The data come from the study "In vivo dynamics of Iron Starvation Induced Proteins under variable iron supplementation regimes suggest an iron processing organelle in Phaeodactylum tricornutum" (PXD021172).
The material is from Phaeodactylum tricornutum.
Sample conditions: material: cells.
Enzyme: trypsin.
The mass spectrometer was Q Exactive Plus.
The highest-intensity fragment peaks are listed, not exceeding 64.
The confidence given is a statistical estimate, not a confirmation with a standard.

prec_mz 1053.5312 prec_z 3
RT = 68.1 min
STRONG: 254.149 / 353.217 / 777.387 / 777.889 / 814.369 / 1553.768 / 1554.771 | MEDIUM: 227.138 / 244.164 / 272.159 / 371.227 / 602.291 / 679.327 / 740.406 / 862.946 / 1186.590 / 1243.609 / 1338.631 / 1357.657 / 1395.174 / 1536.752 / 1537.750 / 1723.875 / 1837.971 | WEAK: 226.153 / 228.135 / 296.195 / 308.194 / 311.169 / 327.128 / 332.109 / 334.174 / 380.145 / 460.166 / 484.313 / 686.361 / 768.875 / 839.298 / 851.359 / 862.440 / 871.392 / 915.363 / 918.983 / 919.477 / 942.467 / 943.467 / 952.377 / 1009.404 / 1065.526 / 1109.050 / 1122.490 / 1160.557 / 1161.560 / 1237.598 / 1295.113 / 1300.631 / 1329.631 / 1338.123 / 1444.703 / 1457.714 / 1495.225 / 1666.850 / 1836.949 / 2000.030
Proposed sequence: [+57.0215]-LTVLSDEQSEYIGIPVNGPFKPDTYRY, probability 0.70; else none of these, probability 0.30
Fragment assignments:
226.153  internal KP
244.164  a2
254.149  b2-18
272.159  b2
311.169  internal PVN
332.109  internal SDE
334.174  internal YIG
353.217  b3-18
371.227  b3
380.145  internal SEY
460.166  internal SDEQ
484.313  b4
602.291  y4
679.327  y11(2+)
686.361  b6
768.875  y13-17(2+)
777.387  y13(2+)
777.889  y13(2+) M+1
814.369  y6
862.440  y15(2+)
862.946  y15(2+) M+1
918.983  y16(2+)
919.477  y16(2+) M+1
942.467  y7
943.467  b8
1186.590  y9
1243.609  y10
1338.123  y23(2+)
1338.631  y23(2+) M+1
1357.657  y11
1536.752  y13-17
1537.750  y13-17 M+1
1553.768  y13
1554.771  y13 M+1
1666.850  y14
1723.875  y15
1836.949  y16
2000.030  y17